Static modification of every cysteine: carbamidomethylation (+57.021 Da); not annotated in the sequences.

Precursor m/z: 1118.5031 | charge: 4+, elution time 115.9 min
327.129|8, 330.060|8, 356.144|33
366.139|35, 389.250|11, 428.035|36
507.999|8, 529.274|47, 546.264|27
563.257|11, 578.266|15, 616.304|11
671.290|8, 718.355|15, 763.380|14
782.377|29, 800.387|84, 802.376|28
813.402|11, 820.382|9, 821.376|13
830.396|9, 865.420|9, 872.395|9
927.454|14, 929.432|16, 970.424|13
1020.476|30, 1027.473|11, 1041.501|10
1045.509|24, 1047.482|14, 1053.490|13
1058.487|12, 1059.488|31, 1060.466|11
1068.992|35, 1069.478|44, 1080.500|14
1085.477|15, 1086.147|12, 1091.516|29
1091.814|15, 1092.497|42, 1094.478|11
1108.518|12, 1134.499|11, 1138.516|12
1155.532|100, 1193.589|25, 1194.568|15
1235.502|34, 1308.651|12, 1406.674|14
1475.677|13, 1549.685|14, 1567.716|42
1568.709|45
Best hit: EFQTGKEPQPS[Phospho]PPAQETGYSTLAQSYPSDLPEEPSSPQER as its M+1 isotope
Confidence in the match: low
Lower-ranked matches: EFQTGKEPQPSPPAQETGYSTLAQSY[Phospho]PSDLPEEPSSPQER as its M+1 isotope - very low; EFQTGKEPQPSPPAQETGYSTLAQS[Phospho]YPSDLPEEPSSPQER as its M+1 isotope - very low; EFQTGKEPQPSPPAQETGY[Phospho]STLAQSYPSDLPEEPSSPQER as its M+1 isotope - very low
Observed mass: 4469.983 Da (M+1 peak)
Assigned peaks for the first candidate:
529.274 → y4
616.304 → y5
800.387 → y7
929.432 → y8
1058.487 → y9
1155.532 → y10
578.266 → y10++
1567.716 → y14
820.382 → b7
1045.509 → b9
782.377 → y7-H2O
1138.516 → y10-NH3
1475.677 → y27-NH3++
802.376 → b7-H2O
1027.473 → b9-H2O
356.144 → internal PEE
1059.488 → y9 13C
1568.709 → y14 13C

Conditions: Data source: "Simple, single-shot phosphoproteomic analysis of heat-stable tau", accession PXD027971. Organisms in this study: Macaca mulatta and Rattus norvegicus. The study develops an antibody-free, single-shot LC-MS/MS method to profile phosphorylation across the whole heat-stable tau protein, first in young versus aged rat frontal cortex and then in rhesus macaque prefrontal cortex. Macaques of different ages, young (<18 years) and aged (>18 years), including an aged animal with known low tau phosphorylation, were analysed. Each sample was run as total lysate and after TiO2 phosphopeptide enrichment, using either DTT or TCEP reduction. Digestion enzyme: trypsin. Instrument | Q Exactive.